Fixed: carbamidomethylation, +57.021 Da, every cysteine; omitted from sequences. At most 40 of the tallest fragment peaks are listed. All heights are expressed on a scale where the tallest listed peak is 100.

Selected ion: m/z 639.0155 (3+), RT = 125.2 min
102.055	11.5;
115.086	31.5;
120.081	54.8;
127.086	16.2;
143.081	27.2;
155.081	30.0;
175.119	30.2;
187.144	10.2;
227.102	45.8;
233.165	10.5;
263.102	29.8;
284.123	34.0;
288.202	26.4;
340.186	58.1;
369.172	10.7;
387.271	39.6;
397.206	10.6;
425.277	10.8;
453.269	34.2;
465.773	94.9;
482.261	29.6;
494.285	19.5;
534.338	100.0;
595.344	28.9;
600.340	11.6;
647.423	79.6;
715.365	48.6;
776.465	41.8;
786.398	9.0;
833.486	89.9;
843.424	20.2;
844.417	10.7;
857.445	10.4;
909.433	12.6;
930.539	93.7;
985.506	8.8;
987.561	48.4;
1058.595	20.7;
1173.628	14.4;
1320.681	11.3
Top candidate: AAPELIFDAGPGELFVIR
Estimated confidence: secure, 99%
Theoretical neutral mass: 1914.0251 Da
Precursor error: -0.2 ppm
Backbone bonds with an ion: 15 of 17
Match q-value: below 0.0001
Residues whose order the peaks leave open: P3-E4
Ion assignments: 102.055 -> immonium E, 115.086 -> a2, 120.081 -> immonium F, 127.086 -> internal GP-CO, 143.081 -> b2, 155.081 -> internal GP, 175.119 -> y1, 227.102 -> internal PE, 263.102 -> internal FD, 284.123 -> internal PGE, 288.202 -> y2, 340.186 -> internal PEL, 369.172 -> b4, 387.271 -> y3, 397.206 -> internal PGEL, 453.269 -> internal PELI, 465.773 -> y8++, 482.261 -> b5, 494.285 -> y9++, 534.338 -> y4, 595.344 -> b6, 600.340 -> internal PELIF, 647.423 -> y5, 715.365 -> internal PELIFD, 776.465 -> y6, 833.486 -> y7, 857.445 -> b8, 930.539 -> y8, 985.506 -> b10, 987.561 -> y9, 1058.595 -> y10, 1173.628 -> y11, 1320.681 -> y12

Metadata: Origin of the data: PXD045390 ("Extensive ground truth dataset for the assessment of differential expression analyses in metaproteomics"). Enzyme used for proteolysis: trypsin. Instrument and fragmentation method: Orbitrap Exploris 480, HCD.